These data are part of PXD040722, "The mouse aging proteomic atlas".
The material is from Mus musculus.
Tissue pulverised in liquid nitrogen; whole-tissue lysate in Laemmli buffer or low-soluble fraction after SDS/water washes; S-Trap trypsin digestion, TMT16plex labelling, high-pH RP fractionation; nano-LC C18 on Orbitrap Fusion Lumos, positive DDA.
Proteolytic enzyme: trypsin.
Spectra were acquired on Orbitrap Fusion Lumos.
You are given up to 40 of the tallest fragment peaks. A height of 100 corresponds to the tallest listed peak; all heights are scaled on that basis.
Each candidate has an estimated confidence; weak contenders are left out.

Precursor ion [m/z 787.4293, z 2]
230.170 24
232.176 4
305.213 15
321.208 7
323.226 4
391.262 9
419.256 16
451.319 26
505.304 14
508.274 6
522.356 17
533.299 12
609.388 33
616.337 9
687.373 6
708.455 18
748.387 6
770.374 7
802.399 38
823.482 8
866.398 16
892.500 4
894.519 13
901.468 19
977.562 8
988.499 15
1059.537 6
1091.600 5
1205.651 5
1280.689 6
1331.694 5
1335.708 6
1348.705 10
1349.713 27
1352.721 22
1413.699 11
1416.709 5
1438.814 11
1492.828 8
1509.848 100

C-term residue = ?
Lysine, K.

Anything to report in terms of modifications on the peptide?
Affirmative: a TMTpro tag on the N-terminus, oxidation on M3 and a TMTpro tag on K9.

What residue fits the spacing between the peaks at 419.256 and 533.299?
A difference of 114.043 is observed; it matches asparagine (N), residue mass 114.043.

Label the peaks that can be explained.
305.213 tag ion, 391.262 a1, 419.256 b1, 451.319 y1, 505.304 a2, 522.356 y2, 533.299 b2, 609.388 y3, 616.337 b3-CH4SO, 687.373 b4-CH4SO, 708.455 y4, 802.399 b5-CH4SO, 823.482 y5, 866.398 b5, 894.519 y6, 901.468 b6-CH4SO, 977.562 y7-CH4SO, 988.499 b7-CH4SO, 1059.537 b8-CH4SO, 1091.600 y8-CH4SO

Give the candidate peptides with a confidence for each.
[+304.2071]-NNM[+15.9949]ADVSAK[+304.2071]
Match confidence: 0.99

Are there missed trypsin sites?
Missed sites: 0.

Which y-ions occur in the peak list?
y1, y2, y3, y4, y5 and y6.

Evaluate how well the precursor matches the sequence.
The computed m/z is 787.4286; the error is therefore +0.9 ppm.